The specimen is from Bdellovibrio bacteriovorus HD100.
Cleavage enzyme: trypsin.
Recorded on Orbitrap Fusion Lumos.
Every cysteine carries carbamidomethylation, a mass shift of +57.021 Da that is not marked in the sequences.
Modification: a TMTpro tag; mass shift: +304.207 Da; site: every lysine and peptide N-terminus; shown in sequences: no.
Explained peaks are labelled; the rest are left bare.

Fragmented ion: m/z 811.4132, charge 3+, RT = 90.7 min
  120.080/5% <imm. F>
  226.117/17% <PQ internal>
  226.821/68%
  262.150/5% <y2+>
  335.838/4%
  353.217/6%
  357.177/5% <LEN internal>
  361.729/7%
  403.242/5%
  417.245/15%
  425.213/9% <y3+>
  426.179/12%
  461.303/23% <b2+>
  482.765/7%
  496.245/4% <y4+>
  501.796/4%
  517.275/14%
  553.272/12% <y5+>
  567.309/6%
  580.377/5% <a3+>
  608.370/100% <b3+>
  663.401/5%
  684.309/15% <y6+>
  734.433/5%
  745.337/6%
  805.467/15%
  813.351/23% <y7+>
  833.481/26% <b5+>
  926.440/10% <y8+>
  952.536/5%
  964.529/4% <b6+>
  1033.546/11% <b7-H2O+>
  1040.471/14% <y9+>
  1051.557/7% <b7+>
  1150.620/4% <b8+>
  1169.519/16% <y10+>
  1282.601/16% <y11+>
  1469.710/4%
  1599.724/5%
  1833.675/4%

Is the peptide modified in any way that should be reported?
No reportable modification.

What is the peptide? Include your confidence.
GVFPQMSVLENLEMGAYSR
Confidence: near certain, 99%

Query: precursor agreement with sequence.
Calc. m/z 811.4140, error -0.9 ppm.